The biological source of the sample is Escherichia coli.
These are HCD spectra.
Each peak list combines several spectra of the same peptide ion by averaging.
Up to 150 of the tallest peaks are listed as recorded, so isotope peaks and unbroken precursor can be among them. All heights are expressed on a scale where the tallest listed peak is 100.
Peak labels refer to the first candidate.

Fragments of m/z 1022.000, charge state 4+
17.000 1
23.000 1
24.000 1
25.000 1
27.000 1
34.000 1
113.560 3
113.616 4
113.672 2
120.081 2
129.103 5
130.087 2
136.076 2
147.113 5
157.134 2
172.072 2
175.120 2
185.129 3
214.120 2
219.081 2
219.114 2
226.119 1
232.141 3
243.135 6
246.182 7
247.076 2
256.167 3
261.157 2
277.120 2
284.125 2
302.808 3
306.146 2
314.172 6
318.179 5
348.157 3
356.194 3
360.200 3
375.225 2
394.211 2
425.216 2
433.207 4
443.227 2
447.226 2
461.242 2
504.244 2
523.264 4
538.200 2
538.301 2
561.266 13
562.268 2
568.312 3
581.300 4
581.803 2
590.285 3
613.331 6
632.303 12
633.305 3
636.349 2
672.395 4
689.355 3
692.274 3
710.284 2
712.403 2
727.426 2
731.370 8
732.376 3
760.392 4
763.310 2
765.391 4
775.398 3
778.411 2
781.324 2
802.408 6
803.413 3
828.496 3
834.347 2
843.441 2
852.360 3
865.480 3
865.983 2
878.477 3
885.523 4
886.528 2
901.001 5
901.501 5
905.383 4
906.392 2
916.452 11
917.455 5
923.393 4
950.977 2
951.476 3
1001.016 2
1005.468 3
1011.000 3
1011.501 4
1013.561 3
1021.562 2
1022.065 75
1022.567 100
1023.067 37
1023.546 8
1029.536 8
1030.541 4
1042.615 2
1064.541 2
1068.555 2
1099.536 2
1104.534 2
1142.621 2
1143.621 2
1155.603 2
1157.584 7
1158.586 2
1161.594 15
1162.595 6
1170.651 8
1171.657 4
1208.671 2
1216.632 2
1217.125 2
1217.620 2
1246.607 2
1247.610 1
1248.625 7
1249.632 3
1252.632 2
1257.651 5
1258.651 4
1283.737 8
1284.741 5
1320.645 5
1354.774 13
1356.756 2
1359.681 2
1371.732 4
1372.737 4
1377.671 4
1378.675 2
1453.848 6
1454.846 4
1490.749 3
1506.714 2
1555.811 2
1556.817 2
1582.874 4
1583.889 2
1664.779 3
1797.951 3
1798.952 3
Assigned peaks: imm. F 120.081 | y1-H2O 129.103 | y1-NH3 130.087 | imm. Y 136.076 | y1 147.113 | int. AAA 214.120 | a2 219.081 | int. APG 226.119 | b2 247.076 | int. VGV 256.167 | y2 261.157 | int. GFT 306.146 | y3 318.179 | int. NAVA 356.194 | y4 433.207 | y5 504.244 | b5 538.200 | y6 561.266 | y6 isotope 562.268 | y7 632.303 | y7 isotope 633.305 | b7-H2O 692.274 | b7 710.284 | y8 731.370 | y8 isotope 732.376 | b8-H2O 763.310 | b8 781.324 | y9 802.408 | y9 isotope 803.413 | b9-H2O 834.347 | b9 852.360 | b10-H2O 905.383 | b10-H2O isotope 906.392 | y10 916.452 | y10 isotope 917.455 | b10 923.393 | y11 1029.536 | y11 isotope 1030.541 | y12 1142.621 | y12 isotope 1143.621 | y13 1257.651 | y13 isotope 1258.651
Ranked matches:
* DMSGFTAAAAPGGTVGVTQYTDKSAVASSVDILNAVAGADGNK (0.90)
PTMs: none; Formula: C173H278N48O64S; Share of listed intensity explained: 23%; Cleavages seen: 19 of 42; Order not shown by the fragments: D1-M2, S3-F5, T6-A7, P11-V30